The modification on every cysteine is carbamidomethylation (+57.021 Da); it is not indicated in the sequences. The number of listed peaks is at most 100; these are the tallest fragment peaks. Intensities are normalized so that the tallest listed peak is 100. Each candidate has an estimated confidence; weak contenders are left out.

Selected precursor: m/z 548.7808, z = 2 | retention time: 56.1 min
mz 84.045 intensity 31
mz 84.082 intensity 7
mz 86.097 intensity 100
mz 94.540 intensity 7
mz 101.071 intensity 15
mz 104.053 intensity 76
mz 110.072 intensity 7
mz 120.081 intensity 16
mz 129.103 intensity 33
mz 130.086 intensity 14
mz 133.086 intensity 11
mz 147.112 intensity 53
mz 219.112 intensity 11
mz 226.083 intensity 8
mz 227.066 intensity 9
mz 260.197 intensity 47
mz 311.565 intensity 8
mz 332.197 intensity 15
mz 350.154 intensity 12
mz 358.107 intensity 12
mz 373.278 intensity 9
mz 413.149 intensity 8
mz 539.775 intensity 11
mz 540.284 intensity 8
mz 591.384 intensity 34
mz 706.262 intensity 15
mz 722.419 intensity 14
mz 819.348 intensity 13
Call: QDMMFAILK
Confidence: high
Calculated mass: 1095.5457 Da | Explained intensity: 92% | Bonds covered: 5 of 8 | Taxon: Caulobacter vibrioides
What each peak is:
86.097: Imm-L/I
104.053: Imm-M
147.112: y1
260.197: y2
591.384: y5
129.103: y1-H2O
84.045: Imm-Q-NH3
120.081: Imm-F
101.071: a1
332.197: int. FAI
706.262: b6-H2O
130.086: y1-NH3
722.419: y6
819.348: b7-H2O
350.154: int. MFA
358.107: b3-NH3
539.775: precursor-H2O²⁺
219.112: int. FA
227.066: b2-NH3
373.278: y3
226.083: b2-H2O
84.082: Imm-K-NH3

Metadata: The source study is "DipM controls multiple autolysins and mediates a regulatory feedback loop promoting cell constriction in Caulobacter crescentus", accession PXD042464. The sample material stems from Caulobacter vibrioides. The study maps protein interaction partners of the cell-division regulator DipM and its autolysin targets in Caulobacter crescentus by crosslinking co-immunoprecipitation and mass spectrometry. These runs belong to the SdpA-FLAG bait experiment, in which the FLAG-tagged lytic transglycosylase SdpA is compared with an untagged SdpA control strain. Cleavage enzyme: trypsin. Note that the data were acquired on Q Exactive Plus with HCD fragmentation.